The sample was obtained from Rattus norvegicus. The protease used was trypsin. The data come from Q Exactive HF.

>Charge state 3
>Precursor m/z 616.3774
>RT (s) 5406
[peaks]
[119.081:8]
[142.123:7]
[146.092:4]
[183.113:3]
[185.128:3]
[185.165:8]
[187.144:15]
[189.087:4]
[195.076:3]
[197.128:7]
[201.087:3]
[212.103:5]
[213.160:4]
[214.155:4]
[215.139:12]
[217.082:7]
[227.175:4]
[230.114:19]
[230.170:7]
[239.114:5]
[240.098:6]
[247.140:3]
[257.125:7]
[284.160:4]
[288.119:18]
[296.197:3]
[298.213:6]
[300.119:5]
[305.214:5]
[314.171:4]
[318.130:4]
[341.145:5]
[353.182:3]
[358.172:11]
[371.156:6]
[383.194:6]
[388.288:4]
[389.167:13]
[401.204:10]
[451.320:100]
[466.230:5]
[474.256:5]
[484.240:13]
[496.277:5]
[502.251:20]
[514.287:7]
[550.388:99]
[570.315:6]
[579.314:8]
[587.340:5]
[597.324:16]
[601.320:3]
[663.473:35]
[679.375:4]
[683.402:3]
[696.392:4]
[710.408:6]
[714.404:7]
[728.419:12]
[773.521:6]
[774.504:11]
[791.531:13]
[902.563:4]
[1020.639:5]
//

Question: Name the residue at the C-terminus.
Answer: K = lysine.

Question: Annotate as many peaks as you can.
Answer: 185.128 is internal AL | 185.165 is internal LV-28 | 187.144 is a2 | 189.087 is internal TS | 197.128 is b2-18 | 201.087 is internal EA | 212.103 is internal TQ-18 | 213.160 is internal LV | 215.139 is b2 | 217.082 is internal SE | 227.175 is internal LL | 230.114 is internal TQ | 257.125 is internal QQ | 284.160 is b3-18 | 288.119 is internal SEA | 298.213 is internal ALL | 300.119 is internal TSE-18 | 305.214 is intact tag | 314.171 is internal EAL | 318.130 is internal TSE | 358.172 is internal TQQ | 389.167 is internal TSEA | 401.204 is internal SEAL | 451.320 is y1 | 474.256 is a5 | 484.240 is b5-18 | 502.251 is b5 | 550.388 is y2 | 597.324 is b6-18 | 663.473 is y3 | 710.408 is b7-18 | 728.419 is b7 | 773.521 is y4-18 | 774.504 is y4-17 | 791.531 is y4 | 902.563 is y5-17 | 1020.639 is y6

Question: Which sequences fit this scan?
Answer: ITSEALLVTQQLVK[+304.2071], probability 0.99

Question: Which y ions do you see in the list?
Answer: y1, y2, y3, y4 and y6.